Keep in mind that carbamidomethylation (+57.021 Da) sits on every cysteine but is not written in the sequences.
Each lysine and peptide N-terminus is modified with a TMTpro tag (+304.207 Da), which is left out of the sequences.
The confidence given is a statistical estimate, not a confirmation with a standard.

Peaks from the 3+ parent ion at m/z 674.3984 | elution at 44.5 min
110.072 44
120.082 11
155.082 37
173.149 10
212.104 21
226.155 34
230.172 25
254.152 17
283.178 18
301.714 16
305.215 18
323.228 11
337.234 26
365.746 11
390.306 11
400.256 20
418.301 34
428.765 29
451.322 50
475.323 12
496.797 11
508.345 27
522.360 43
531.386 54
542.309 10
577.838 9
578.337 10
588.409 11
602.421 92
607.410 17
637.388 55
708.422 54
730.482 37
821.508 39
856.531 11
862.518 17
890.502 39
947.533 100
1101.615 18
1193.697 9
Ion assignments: 451.322 (y1+) | 522.360 (y2+) | 637.388 (y3+) | 708.422 (y4+) | 821.508 (y5+) | 418.301 (b1+) | 531.386 (b2+) | 602.421 (b3+) | 730.482 (b5+) | 947.533 (b7+) | 1101.615 (b9+) | 390.306 (a1+) | 155.082 (internal GP) | 212.104 (internal GPG) | 254.152 (internal PGV) | 305.215 (cleaved tag)
Leading candidate: LLAAGCGPGVLADAK, 99%
Modifications: only the fixed ones; Formula: C77[13C]14H155N19[15N]4O25S; Monoisotopic mass: 2020.1636 Da; Share of listed intensity explained: 61%; Bond coverage: 11 of 14; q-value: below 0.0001; Organism: Mus musculus; Precursor neutral mass: 2020.173 Da; Residues the ladder does not order: A4-G5, C6-G7, P8-G9

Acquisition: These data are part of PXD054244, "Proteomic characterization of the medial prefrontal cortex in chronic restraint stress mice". Organism: Mus musculus. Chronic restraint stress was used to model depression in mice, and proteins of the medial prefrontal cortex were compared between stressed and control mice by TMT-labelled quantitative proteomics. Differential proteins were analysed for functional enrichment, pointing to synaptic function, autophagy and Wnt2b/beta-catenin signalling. The sample: material: medial prefrontal cortex. The protein sample was treated with trypsin for digestion. The mass spectrometer was Orbitrap Fusion Lumos.